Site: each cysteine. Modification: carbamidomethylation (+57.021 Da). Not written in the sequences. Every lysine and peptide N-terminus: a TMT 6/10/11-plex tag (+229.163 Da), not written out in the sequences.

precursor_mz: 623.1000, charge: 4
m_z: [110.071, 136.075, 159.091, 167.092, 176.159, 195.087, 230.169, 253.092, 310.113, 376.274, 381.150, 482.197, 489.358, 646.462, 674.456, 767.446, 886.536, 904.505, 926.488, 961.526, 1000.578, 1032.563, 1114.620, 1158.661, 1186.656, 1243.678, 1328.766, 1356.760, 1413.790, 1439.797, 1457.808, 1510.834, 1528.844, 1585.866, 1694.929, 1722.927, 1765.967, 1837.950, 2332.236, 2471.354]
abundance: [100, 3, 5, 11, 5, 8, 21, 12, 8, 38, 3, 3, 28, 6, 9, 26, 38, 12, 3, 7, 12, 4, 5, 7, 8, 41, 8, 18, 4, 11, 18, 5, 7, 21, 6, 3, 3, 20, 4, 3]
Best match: SKPDNWGITAGHDYLK [very strong]
Mods: only the fixed ones
Theoretical neutral mass: 2488.3683 Da
Bond coverage: 13 of 15
Taxon: Nematostella vectensis
Order not fixed by the main ion series: S1-K2, P3-D4
Assignments: 110.071 is imm. H, 136.075 is imm. Y, 159.091 is imm. W, 167.092 is internal GH-CO, 195.087 is internal GH, 230.169 is whole tag, 253.092 is internal HD, 310.113 is internal GHD, 376.274 is y1, 381.150 is internal AGHD, 489.358 is y2, 646.462 is a2, 674.456 is b2, 767.446 is y4, 886.536 is b4, 904.505 is y5, 961.526 is y6, 1000.578 is b5, 1032.563 is y7, 1158.661 is a6, 1186.656 is b6, 1243.678 is b7, 1328.766 is a8, 1356.760 is b8, 1439.797 is b9-H2O, 1457.808 is b9, 1510.834 is b10-H2O, 1528.844 is b10, 1585.866 is b11, 1694.929 is a12, 1722.927 is b12, 1837.950 is b13

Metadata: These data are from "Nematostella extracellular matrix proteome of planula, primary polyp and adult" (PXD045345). Organism: Nematostella vectensis. Experimental condition: material: decellularized mesoglea (extracellular matrix). The digest was prepared with trypsin. Instrument: Q Exactive.